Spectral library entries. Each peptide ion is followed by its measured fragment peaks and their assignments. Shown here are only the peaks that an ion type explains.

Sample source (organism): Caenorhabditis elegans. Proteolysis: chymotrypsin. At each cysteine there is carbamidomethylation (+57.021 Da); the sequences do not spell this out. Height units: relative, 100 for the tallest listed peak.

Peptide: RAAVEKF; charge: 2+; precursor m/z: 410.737
101.108 = 2 [imm(K)], 102.055 = 8 [imm(E)], 112.087 = 3 [imm(R-NH3)], 120.081 = 42 [imm(F)], 166.087 = 28 [y1], 200.151 = 2 [a2], 211.119 = 9 [b2-NH3], 228.146 = 4 [b2], 271.188 = 9 [a3], 277.155 = 6 [y2-NH3],
282.156 = 9 [b3-NH3], 294.182 = 10 [y2], 299.183 = 32 [b3], 370.257 = 75 [a4], 381.225 = 14 [b4-NH3], 398.251 = 65 [b4], 499.299 = 100 [a5], 509.284 = 2 [b5-H2O], 510.268 = 10 [b5-NH3], 527.294 = 87 [b5],
638.363 = 6 [b6-NH3], 655.389 = 18 [b6]
Probability: 99%

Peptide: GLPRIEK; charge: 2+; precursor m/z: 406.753
129.102 = 9 [y1-H2O], 130.087 = 9 [y1-NH3], 143.118 = 79 [a2], 147.113 = 8 [y1], 171.113 = 7 [b2], 254.162 = 17 [int. PR], 258.145 = 3 [y2-H2O], 276.156 = 2 [y2], 367.246 = 4 [int. LPR], 389.240 = 2 [y3],
424.267 = 5 [b4], 496.289 = 19 [int. PRIE], 528.315 = 2 [y4-NH3], 545.342 = 4 [y4], 624.384 = 9 [y5-H2O], 638.400 = 5 [a6], 642.395 = 100 [y5], 666.395 = 4 [b6], 755.480 = 1 [y6]
Probability: 99%

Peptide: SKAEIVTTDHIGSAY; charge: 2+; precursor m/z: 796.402
182.081 = 32 [y1], 198.124 = 49 [b2-H2O], 216.134 = 100 [b2], 269.160 = 43 [b3-H2O], 287.171 = 33 [b3], 311.172 = 21 [int. KAE-H2O], 314.171 = 20 [int. AEI], 329.181 = 25 [int. KAE], 354.143 = 31 [int. TDH], 366.178 = 23 [int. DHI],
416.216 = 39 [b4], 455.189 = 30 [int. TTDH], 501.305 = 23 [a5], 529.297 = 27 [b5], 541.779 = 29 [b10 2+], 628.370 = 33 [b6], 647.318 = 28 [y6], 945.491 = 28 [b9], 964.438 = 73 [y9], 1063.507 = 67 [y10],
1176.593 = 56 [y11], 1305.639 = 27 [y12], 1376.667 = 40 [y13]
Probability: 99%